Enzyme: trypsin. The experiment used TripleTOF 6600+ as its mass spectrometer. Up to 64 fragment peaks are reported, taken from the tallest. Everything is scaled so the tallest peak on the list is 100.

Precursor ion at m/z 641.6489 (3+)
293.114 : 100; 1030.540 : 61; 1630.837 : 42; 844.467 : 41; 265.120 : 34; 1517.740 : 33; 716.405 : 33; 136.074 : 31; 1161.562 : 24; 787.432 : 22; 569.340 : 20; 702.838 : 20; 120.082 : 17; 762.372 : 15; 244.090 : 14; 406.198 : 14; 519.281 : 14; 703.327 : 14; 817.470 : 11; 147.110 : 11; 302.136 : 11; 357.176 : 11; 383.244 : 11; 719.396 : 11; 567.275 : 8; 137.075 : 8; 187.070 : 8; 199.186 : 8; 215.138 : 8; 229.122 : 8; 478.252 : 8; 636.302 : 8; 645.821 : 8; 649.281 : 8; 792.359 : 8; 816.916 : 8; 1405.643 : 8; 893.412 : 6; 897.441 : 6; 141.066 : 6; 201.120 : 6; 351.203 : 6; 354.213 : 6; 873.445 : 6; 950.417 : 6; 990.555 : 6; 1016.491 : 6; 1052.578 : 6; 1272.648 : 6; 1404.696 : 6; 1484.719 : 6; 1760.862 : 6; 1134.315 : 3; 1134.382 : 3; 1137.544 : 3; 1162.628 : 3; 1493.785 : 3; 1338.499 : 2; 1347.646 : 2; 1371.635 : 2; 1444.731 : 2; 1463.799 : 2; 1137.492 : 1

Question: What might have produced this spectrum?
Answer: YEILDQMGEGAFSVVHK
Posterior probability: 99%

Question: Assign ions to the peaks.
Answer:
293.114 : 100 b2; 1030.540 : 61 y10; 1630.837 : 42 y15; 844.467 : 41 y8; 265.120 : 34 a2; 1517.740 : 33 y14; 716.405 : 33 y6; 136.074 : 31 immonium Y; 1161.562 : 24 y11; 787.432 : 22 y7; 569.340 : 20 y5; 702.838 : 20 y13 2+; 120.082 : 17 immonium F; 762.372 : 15 b6; 244.090 : 14 ?; 406.198 : 14 b3; 519.281 : 14 b4; 703.327 : 14 ?; 817.470 : 11 ?; 147.110 : 11 y1; 302.136 : 11 ?; 357.176 : 11 int. LDQ; 383.244 : 11 y3; 719.396 : 11 ?; 567.275 : 8 ?; 137.075 : 8 ?; 187.070 : 8 int. GE; 199.186 : 8 ?; 215.138 : 8 ?; 229.122 : 8 ?; 478.252 : 8 y9-H2O 2+; 636.302 : 8 y12-H2O 2+; 645.821 : 8 ?; 649.281 : 8 ?; 792.359 : 8 ?; 816.916 : 8 ?; 1405.643 : 8 ?; 893.412 : 6 b7; 897.441 : 6 ?; 141.066 : 6 ?; 201.120 : 6 ?; 351.203 : 6 ?; 354.213 : 6 ?; 873.445 : 6 ?; 950.417 : 6 b8; 990.555 : 6 ?; 1016.491 : 6 ?; 1052.578 : 6 ?; 1272.648 : 6 ?; 1404.696 : 6 ?; 1484.719 : 6 ?; 1760.862 : 6 ?; 1134.315 : 3 ?; 1134.382 : 3 ?; 1137.544 : 3 ?; 1162.628 : 3 ?; 1493.785 : 3 ?; 1338.499 : 2 ?; 1347.646 : 2 ?; 1371.635 : 2 ?; 1444.731 : 2 ?; 1463.799 : 2 ?; 1137.492 : 1 ?

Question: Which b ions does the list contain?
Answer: b2, b3, b4, b6, b7 and b8.